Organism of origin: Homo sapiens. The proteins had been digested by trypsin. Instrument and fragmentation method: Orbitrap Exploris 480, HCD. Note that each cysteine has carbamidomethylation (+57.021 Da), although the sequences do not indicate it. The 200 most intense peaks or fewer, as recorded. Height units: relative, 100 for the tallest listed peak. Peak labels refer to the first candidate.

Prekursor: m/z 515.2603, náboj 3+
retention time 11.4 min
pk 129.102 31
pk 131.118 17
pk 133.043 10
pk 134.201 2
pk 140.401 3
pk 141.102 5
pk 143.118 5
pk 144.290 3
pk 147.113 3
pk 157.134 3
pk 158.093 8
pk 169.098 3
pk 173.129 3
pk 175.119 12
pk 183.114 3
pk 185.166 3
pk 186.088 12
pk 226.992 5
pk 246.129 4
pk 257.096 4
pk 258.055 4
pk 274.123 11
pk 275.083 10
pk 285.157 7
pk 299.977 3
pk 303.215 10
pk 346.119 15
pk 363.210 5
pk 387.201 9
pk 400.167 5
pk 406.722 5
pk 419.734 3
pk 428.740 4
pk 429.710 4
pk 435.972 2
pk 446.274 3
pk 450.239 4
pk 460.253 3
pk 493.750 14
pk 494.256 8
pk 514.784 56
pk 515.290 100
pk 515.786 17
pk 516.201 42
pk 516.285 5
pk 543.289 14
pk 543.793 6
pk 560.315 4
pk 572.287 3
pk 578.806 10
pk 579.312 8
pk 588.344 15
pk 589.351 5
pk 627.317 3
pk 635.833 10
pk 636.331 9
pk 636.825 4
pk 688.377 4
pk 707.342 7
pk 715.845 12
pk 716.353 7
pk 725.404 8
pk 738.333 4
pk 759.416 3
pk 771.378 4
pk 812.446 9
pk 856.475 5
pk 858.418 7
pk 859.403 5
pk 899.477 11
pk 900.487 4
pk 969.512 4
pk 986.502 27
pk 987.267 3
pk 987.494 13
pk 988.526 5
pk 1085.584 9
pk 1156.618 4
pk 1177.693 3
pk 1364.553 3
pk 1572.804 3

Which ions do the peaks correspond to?
y1	147.11
y2	303.22
y5	588.34
y6	725.40
y6 2+	363.21
y7	812.45
y7 2+	406.72
y8	899.48
y8 2+	450.24
y9	986.50
y9 2+	493.75
y10	1085.58
y10 2+	543.29
y11	1156.62
y11 2+	578.81
y12 2+	635.83
y13 2+	715.85
b2	274.12
y1-H2O	129.10
y12-NH3 2+	627.32
y13-NH3 2+	707.34
a2	246.13
NA-CO internal	158.09
NA internal	186.09
CN internal	275.08
NAV internal	285.16
CNA internal	346.12
imm. C(cam)	133.04
y9 2+ iso1	494.26
y10 2+ iso1	543.79
y11 2+ iso1	579.31
y5 iso1	589.35
y12 2+ iso1	636.33
y13 2+ iso1	716.35
y8 iso1	900.49

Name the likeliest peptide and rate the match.
ICNAVSSSHGLDRK
P(correct): 99%